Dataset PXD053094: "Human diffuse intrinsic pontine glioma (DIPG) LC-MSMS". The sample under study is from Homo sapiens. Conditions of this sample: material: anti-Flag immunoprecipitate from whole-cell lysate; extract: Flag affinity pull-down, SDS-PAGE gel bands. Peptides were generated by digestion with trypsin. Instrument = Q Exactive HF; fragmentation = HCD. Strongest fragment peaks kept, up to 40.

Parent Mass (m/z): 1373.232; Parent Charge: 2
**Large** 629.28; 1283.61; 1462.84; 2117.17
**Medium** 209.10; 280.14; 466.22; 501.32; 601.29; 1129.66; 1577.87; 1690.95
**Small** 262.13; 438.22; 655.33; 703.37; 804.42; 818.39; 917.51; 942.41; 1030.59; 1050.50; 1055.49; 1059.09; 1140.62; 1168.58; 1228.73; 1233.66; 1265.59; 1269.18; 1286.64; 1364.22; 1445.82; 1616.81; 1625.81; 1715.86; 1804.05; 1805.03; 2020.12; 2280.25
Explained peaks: 501.32 -> y4+, 703.37 -> y6+ +SD, 804.42 -> y7+ +T, 917.51 -> y8+ +L, 1030.59 -> y9+ +L, 1129.66 -> y10+ +V, 1228.73 -> y11+ +V, 1462.84 -> y13+ +PH, 1577.87 -> y14+ +D, 1690.95 -> y15+ +L, 1804.05 -> y16+ +I, 2020.12 -> y18+ +SE, 2117.17 -> y19+ +P, 1059.09 -> y19++, 2280.25 -> y20+ +Y, 1140.62 -> y20++, 1233.66 -> y21++ +W, 1269.18 -> y22++ +A, 209.10 -> b2+ +HA, 280.14 -> b3+ +A, 466.22 -> b4+ +W, 629.28 -> b5+ +Y, 942.41 -> b8+ +PSE, 1055.49 -> b9+ +I, 1168.58 -> b10+ +L, 1283.61 -> b11+ +D, 1616.81 -> b14+ +PHV, 1715.86 -> b15+ +V, 1445.82 -> y13-NH3+, 262.13 -> b3-H2O+, 1265.59 -> b11-H2O+, 438.22 -> a4+, 601.29 -> a5+, 1364.22 -> precursor-H2O++, 655.33 -> internal PSEILD
Peptide candidates:
1) HAAWYPSEILDPHVVLLTSDNVIR 0.99
Mods: none
Chemical formula: C126H193N33O36
Monoisotopic mass: 2744.4286 Da
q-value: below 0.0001
Source protein: Nuclear pore complex protein Nup88 (NUP88, Q99567)
Position in protein: 175-198
Species: Homo sapiens
Residues whose order the peaks leave open: H1-A2, S7-E8, P12-H13, S19-D20, N21-R24